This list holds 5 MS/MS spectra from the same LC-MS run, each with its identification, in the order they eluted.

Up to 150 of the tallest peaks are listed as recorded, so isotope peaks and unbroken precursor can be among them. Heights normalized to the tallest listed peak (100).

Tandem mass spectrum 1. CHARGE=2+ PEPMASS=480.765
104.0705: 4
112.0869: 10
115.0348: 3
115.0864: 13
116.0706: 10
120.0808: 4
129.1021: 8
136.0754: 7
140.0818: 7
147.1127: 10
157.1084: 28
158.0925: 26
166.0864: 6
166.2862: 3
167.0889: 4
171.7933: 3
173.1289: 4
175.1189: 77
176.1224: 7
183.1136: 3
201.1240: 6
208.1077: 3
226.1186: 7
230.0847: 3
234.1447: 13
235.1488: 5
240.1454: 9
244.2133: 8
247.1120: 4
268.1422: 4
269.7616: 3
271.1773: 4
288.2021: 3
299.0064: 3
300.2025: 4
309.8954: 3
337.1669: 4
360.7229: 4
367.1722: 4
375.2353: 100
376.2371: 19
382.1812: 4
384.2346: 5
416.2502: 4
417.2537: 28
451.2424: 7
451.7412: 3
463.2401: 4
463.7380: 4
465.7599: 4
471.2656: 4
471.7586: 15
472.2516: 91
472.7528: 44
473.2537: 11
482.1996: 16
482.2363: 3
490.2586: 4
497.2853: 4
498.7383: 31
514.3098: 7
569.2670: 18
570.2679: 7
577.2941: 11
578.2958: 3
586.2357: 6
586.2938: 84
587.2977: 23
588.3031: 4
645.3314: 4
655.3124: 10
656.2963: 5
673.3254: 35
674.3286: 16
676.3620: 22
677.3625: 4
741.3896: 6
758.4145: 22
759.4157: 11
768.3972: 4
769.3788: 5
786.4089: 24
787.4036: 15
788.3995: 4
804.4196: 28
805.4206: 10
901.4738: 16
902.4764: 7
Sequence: RQVSDSLR
Est. probability: 99%
Share of listed intensity explained: 72%
Marked peaks:
m/z 175.1189: y1
m/z 288.2021: y2
m/z 375.2353: y3
m/z 490.2586: y4
m/z 577.2941: y5
m/z 676.3620: y6
m/z 804.4196: y7
m/z 384.2346: b3
m/z 471.2656: b4
m/z 586.2938: b5
m/z 673.3254: b6
m/z 337.1669: b6 2+
m/z 786.4089: b7
m/z 157.1084: y1-H2O
m/z 158.0925: y1-NH3
m/z 271.1773: y2-NH3
m/z 268.1422: b2-NH3
m/z 569.2670: b5-NH3
m/z 655.3124: b6-H2O
m/z 656.2963: b6-NH3
m/z 768.3972: b7-H2O
m/z 769.3788: b7-NH3
m/z 645.3314: a6
m/z 758.4145: a7
m/z 471.7586: prec-H2O 2+
m/z 472.2516: prec-NH3 2+
m/z 173.1289: SL-CO internal
m/z 183.1136: SL-H2O internal
m/z 201.1240: SL internal
m/z 112.0869: R-NH3 immonium
m/z 176.1224: y1 13C
m/z 376.2371: y3 13C
m/z 472.7528: prec-NH3 2+ 13C
m/z 473.2537: prec-NH3 2+ 13C2
m/z 570.2679: b5-NH3 13C
m/z 578.2958: y5 13C
m/z 587.2977: b5 13C
m/z 588.3031: b5 13C2
m/z 674.3286: b6 13C
m/z 677.3625: y6 13C
m/z 759.4157: a7 13C
m/z 805.4206: y7 13C

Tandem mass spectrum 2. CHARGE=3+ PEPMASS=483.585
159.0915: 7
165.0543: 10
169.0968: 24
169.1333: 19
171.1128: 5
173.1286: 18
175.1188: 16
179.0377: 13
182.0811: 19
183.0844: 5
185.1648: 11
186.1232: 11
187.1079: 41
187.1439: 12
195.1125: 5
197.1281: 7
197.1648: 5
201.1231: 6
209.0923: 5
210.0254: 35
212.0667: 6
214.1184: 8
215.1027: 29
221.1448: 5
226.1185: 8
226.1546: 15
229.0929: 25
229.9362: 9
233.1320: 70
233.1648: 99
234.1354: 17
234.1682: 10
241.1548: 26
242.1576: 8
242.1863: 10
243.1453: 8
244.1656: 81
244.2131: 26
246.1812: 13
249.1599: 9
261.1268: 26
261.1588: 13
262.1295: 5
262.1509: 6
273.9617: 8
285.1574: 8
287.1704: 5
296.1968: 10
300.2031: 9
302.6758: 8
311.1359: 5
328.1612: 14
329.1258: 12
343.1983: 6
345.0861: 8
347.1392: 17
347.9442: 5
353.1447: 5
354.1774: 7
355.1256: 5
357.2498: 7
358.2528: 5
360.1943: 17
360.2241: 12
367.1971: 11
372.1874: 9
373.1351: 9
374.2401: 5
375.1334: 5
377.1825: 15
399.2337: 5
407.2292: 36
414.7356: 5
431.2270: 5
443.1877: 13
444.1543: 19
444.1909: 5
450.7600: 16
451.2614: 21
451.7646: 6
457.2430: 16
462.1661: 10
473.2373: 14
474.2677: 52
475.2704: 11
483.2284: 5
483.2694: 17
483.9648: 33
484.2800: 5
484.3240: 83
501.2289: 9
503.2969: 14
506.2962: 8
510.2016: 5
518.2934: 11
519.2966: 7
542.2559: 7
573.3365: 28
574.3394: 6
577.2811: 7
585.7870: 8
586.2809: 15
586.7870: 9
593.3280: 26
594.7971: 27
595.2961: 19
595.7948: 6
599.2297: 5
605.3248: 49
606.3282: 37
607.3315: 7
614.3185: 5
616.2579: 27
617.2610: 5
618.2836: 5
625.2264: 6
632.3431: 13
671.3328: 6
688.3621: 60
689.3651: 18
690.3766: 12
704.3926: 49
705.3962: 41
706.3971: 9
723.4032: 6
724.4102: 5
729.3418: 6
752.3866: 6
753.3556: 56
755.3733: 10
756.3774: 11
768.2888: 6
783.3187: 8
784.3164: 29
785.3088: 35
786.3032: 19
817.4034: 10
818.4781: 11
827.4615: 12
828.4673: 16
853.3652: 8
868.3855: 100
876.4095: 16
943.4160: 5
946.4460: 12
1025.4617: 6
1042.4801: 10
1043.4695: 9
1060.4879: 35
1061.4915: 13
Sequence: FIKNEEDVNNVK
Est. probability: 99%
Share of listed intensity explained: 27%
Marked peaks:
m/z 246.1812: y2
m/z 360.2241: y3
m/z 474.2677: y4
m/z 573.3365: y5
m/z 287.1704: y5 2+
m/z 688.3621: y6
m/z 817.4034: y7
m/z 946.4460: y8
m/z 1060.4879: y9
m/z 594.7971: y10 2+
m/z 261.1588: b2
m/z 503.2969: b4
m/z 632.3431: b5
m/z 876.4095: b7
m/z 343.1983: y3-NH3
m/z 457.2430: y4-NH3
m/z 671.3328: y6-NH3
m/z 1042.4801: y9-H2O
m/z 1043.4695: y9-NH3
m/z 585.7870: y10-H2O 2+
m/z 586.2809: y10-NH3 2+
m/z 186.1232: b3-H2O 2+
m/z 372.1874: b6-H2O 2+
m/z 233.1648: a2
m/z 328.1612: VNN internal
m/z 355.1256: NEE-H2O internal
m/z 373.1351: NEE internal
m/z 443.1877: DVNN internal
m/z 501.2289: KNEE internal
m/z 234.1682: a2 13C
m/z 444.1909: DVNN internal 13C
m/z 475.2704: y4 13C
m/z 574.3394: y5 13C
m/z 586.7870: y10-NH3 2+ 13C
m/z 595.2961: y10 2+ 13C
m/z 595.7948: y10 2+ 13C2
m/z 689.3651: y6 13C
m/z 1061.4915: y9 13C
Probable co-eluting peptide: VDC(+57.02)SVYPK [z=2] - b2 215.1027, y2 244.1656, b3 375.1334, y3 407.2292, b4 462.1661, y4 506.2962, y5 593.3280, y6 753.3556, y7 868.3855

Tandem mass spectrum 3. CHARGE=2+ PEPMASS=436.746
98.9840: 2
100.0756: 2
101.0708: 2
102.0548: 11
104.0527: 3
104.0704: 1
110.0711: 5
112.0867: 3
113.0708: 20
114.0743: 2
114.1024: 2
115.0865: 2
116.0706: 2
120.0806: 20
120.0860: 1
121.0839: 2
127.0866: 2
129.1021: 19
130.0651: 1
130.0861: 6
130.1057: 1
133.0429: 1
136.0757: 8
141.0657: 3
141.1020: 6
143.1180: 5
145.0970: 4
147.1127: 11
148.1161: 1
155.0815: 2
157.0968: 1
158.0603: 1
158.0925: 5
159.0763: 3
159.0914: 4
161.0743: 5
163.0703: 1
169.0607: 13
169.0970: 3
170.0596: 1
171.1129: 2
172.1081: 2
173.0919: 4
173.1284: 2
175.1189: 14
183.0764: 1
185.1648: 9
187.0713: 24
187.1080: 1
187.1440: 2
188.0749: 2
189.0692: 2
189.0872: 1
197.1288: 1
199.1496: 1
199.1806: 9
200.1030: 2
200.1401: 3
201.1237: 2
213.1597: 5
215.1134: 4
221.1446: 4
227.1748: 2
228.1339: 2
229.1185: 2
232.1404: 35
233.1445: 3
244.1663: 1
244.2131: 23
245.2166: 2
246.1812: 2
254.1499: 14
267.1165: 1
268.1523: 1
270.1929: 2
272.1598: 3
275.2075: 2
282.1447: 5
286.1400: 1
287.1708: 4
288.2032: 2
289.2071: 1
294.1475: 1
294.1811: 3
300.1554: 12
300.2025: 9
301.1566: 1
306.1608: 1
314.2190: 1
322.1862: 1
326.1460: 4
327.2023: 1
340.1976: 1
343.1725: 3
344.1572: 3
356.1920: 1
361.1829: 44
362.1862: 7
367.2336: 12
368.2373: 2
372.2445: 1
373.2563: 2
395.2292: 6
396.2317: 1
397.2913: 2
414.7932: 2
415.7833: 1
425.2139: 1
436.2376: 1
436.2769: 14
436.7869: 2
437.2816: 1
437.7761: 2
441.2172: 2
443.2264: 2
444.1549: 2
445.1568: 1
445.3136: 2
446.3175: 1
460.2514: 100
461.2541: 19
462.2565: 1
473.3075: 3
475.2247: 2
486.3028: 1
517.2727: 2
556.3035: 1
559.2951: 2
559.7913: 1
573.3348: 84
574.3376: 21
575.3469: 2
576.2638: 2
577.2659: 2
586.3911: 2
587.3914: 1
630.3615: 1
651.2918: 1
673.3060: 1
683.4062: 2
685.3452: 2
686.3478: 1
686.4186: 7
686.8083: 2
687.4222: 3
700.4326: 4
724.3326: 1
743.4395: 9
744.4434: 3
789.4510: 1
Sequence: EGIIVEGR
Est. probability: 99%
Share of listed intensity explained: 59%
Marked peaks:
m/z 175.1189: y1
m/z 232.1404: y2
m/z 361.1829: y3
m/z 460.2514: y4
m/z 573.3348: y5
m/z 287.1708: y5 2+
m/z 686.4186: y6
m/z 743.4395: y7
m/z 187.0713: b2
m/z 300.1554: b3
m/z 158.0925: y1-NH3
m/z 215.1134: y2-NH3
m/z 343.1725: y3-H2O
m/z 344.1572: y3-NH3
m/z 443.2264: y4-NH3
m/z 556.3035: y5-NH3
m/z 169.0607: b2-H2O
m/z 282.1447: b3-H2O
m/z 395.2292: b4-H2O
m/z 102.0548: a1
m/z 159.0763: a2
m/z 272.1598: a3
m/z 143.1180: GI-CO internal
m/z 171.1129: GI internal
m/z 185.1648: IV-CO internal
m/z 199.1806: II-CO internal
m/z 201.1237: VE-CO internal
m/z 213.1597: IV internal
m/z 227.1748: II internal
m/z 229.1185: VE internal
m/z 286.1400: VEG internal
m/z 112.0867: R-NH3 immonium
m/z 188.0749: b2 13C
m/z 233.1445: y2 13C
m/z 301.1566: b3 13C
m/z 362.1862: y3 13C
m/z 396.2317: b4-H2O 13C
m/z 461.2541: y4 13C
m/z 462.2565: y4 13C2
m/z 574.3376: y5 13C
m/z 687.4222: y6 13C
m/z 744.4434: y7 13C

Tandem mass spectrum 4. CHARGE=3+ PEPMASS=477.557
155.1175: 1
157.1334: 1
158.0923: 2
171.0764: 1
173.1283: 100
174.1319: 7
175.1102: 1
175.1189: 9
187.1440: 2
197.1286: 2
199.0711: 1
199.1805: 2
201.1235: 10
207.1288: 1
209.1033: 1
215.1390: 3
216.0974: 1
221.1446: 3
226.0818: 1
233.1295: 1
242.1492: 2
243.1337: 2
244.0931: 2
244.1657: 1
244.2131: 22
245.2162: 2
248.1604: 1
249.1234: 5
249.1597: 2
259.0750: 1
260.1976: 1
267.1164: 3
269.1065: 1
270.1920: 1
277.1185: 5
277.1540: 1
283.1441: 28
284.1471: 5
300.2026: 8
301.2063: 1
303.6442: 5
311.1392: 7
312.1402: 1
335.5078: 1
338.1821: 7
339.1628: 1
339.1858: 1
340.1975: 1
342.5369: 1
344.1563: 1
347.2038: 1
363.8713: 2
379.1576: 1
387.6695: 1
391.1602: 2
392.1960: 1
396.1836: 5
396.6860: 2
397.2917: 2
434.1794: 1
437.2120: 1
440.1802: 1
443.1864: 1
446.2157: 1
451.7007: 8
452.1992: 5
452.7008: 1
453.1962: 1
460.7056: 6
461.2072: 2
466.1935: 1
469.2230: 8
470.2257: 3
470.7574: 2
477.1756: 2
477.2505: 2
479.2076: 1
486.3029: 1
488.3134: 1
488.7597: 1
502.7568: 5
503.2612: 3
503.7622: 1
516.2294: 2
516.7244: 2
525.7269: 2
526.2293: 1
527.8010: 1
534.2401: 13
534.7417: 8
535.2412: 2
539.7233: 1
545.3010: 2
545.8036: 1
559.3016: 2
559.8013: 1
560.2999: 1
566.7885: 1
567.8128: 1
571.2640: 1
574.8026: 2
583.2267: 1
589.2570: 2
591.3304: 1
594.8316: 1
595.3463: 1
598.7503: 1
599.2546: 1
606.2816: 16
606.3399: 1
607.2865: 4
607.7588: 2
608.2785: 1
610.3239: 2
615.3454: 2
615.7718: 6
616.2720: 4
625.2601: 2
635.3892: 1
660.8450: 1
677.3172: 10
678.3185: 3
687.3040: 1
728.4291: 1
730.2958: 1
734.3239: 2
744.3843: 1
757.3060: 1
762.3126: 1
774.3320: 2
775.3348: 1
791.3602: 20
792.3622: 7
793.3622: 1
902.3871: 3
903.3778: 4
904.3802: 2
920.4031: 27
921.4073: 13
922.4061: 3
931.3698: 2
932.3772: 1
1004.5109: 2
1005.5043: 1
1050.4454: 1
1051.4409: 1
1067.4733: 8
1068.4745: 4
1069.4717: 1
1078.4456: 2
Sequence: SIYFENAHMYR
Est. probability: 99%
Share of listed intensity explained: 74%
Marked peaks:
m/z 175.1189: y1
m/z 338.1821: y2
m/z 469.2230: y3
m/z 606.2816: y4
m/z 303.6442: y4 2+
m/z 677.3172: y5
m/z 339.1628: y5 2+
m/z 791.3602: y6
m/z 396.1836: y6 2+
m/z 920.4031: y7
m/z 460.7056: y7 2+
m/z 1067.4733: y8
m/z 534.2401: y8 2+
m/z 615.7718: y9 2+
m/z 201.1235: b2
m/z 158.0923: y1-NH3
m/z 589.2570: y4-NH3
m/z 774.3320: y6-NH3
m/z 387.6695: y6-NH3 2+
m/z 902.3871: y7-H2O
m/z 903.3778: y7-NH3
m/z 451.7007: y7-H2O 2+
m/z 1050.4454: y8-NH3
m/z 525.7269: y8-NH3 2+
m/z 173.1283: a2
m/z 209.1033: AH internal
m/z 216.0974: EN-CO internal
m/z 226.0818: EN-H2O internal
m/z 244.0931: EN internal
m/z 249.1234: FE-CO internal
m/z 249.1597: IY-CO internal
m/z 269.1065: HM internal
m/z 277.1185: FE internal
m/z 277.1540: IY internal
m/z 283.1441: YF-CO internal
m/z 311.1392: YF internal
m/z 391.1602: FEN internal
m/z 440.1802: YFE internal
m/z 174.1319: a2 13C
m/z 284.1471: YF-CO internal 13C
m/z 312.1402: YF internal 13C
m/z 339.1858: y2 13C
m/z 396.6860: y6 2+ 13C
m/z 452.1992: y7-H2O 2+ 13C
m/z 452.7008: y7-H2O 2+ 13C2
m/z 461.2072: y7 2+ 13C
m/z 470.2257: y3 13C
m/z 526.2293: y8-NH3 2+ 13C
m/z 534.7417: y8 2+ 13C
m/z 535.2412: y8 2+ 13C2
m/z 607.2865: y4 13C
m/z 616.2720: y9 2+ 13C
m/z 678.3185: y5 13C
m/z 775.3348: y6-NH3 13C
m/z 792.3622: y6 13C
m/z 793.3622: y6 13C2
m/z 904.3802: y7-NH3 13C
m/z 921.4073: y7 13C
m/z 922.4061: y7 13C2
m/z 1051.4409: y8-NH3 13C
m/z 1068.4745: y8 13C
m/z 1069.4717: y8 13C2

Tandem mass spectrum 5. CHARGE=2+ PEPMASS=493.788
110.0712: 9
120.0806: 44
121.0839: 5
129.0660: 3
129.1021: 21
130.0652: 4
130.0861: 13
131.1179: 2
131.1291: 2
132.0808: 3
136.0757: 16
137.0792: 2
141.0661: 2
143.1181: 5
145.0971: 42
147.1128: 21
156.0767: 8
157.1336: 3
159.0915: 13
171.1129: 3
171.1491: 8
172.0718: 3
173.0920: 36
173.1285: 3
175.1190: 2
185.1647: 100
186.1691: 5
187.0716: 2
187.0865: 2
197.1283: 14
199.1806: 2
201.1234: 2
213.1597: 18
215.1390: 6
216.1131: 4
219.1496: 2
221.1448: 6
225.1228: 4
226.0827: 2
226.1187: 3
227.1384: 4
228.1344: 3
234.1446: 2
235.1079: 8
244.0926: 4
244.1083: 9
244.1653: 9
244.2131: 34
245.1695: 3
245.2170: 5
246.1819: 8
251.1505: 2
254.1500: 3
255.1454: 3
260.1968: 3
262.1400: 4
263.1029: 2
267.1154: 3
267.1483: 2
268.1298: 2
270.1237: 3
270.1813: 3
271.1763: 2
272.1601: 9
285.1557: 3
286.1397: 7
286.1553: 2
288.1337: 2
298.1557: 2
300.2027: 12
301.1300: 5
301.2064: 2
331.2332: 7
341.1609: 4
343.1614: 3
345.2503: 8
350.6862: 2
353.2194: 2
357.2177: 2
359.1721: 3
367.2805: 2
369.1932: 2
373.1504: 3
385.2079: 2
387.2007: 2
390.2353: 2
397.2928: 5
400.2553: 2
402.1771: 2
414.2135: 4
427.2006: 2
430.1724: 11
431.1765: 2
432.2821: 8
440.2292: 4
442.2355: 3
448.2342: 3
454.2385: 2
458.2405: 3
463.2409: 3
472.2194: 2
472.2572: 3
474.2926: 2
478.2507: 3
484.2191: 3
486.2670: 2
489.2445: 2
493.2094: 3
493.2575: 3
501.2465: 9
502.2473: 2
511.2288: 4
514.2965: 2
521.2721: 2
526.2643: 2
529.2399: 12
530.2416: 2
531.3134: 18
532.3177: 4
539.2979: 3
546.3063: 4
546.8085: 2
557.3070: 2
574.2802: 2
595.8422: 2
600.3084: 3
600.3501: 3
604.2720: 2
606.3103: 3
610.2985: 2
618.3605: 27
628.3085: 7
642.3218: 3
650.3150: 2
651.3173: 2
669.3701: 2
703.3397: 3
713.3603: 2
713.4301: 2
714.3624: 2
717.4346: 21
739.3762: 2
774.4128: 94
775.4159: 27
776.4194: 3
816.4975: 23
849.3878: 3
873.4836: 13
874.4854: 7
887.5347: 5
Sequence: LVGWGEVVK
Est. probability: 99%
Share of listed intensity explained: 39%
Marked peaks:
m/z 147.1128: y1
m/z 246.1819: y2
m/z 345.2503: y3
m/z 474.2926: y4
m/z 531.3134: y5
m/z 774.4128: y7
m/z 873.4836: y8
m/z 213.1597: b2
m/z 270.1813: b3
m/z 642.3218: b6
m/z 129.1021: y1-H2O
m/z 130.0861: y1-NH3
m/z 350.6862: y6-NH3 2+
m/z 185.1647: a2
m/z 268.1298: GEV-H2O internal
m/z 286.1397: GEV internal
m/z 301.1300: GWG internal
m/z 373.1504: WGE internal
m/z 385.2079: GEVV internal
m/z 430.1724: GWGE internal
m/z 472.2194: WGEV internal
m/z 159.0915: W immonium
m/z 186.1691: a2 13C
m/z 431.1765: GWGE internal 13C
m/z 532.3177: y5 13C
m/z 775.4159: y7 13C
m/z 776.4194: y7 13C2
m/z 874.4854: y8 13C
Probable co-eluting peptide: YLHIDALENYPK [z=3] - y2 244.1653, b3 414.2135, y4 521.2721, y5 650.3150, b6 713.3603

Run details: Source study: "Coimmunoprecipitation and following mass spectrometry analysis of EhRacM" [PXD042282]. Species sampled: Entamoeba histolytica HM-1:IMSS. The sample: strain: HM-1:IMSS; material: trophozoites; genotype: empty vector (pEhEx-HA mock); treatment: DSP crosslinking; medium: BIS medium; extract: anti-HA co-immunoprecipitation eluate. The protein sample was treated with trypsin for digestion. Recorded on Orbitrap Fusion Lumos.